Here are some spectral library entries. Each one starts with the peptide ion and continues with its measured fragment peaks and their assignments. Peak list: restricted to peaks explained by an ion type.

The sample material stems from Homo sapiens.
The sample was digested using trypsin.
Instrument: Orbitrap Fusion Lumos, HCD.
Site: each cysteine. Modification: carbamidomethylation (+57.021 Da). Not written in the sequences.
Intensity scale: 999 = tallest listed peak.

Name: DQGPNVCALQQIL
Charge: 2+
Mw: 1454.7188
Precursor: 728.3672
#Peak m/z	int	annotation
132.102	239	y_1
155.082	209	int GP
212.103	236	int PN
214.155	280	int LQ-28
242.150	515	int LQ
244.093	597	b_2
245.186	650	y_2
257.124	570	int QQ
345.159	265	int CAL
355.234	366	y_3-18
368.193	216	int GPNV
370.208	366	int LQQ
473.218	413	int CALQ
483.292	300	y_4-18
593.269	299	b_6-18
594.253	378	b_6-17
611.278	999	b_6
771.307	269	b_7
825.321	359	b_8-17
842.345	975	b_8
937.421	224	b_9-18
938.408	292	b_9-17
955.428	657	b_9
1083.489	383	b_10
1211.544	462	b_11
END
Probability correct: 0.99

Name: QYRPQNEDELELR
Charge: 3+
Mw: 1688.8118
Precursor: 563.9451
#Peak m/z	int	annotation
175.119	214	y_1
226.119	127	int PQ
288.203	372	y_2
417.246	294	y_3
431.204	267	b_3-17
507.226	128	b_8-18^2
530.331	367	y_4
545.284	149	b_4
557.942	877	parent-18^3
558.276	999	parent-18^3 M+1
656.316	270	b_5-17
659.373	354	y_5
699.853	157	y_11^2
770.360	193	b_6-17
774.399	479	y_6
781.385	133	y_12^2
903.442	107	y_7
1014.429	105	b_8-17
END
Probability correct: 0.99

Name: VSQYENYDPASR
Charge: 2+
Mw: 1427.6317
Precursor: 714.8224
#Peak m/z	int	annotation
136.076	95	imm. Y
175.119	235	y_1
216.098	111	int SQ
297.156	143	b_3-18
379.162	80	int SQY
430.241	999	y_4
545.268	147	y_5
612.767	99	y_10-18^2
708.331	169	y_6
822.374	337	y_7
951.415	357	y_8
1114.478	420	y_9
END
Probability correct: 0.99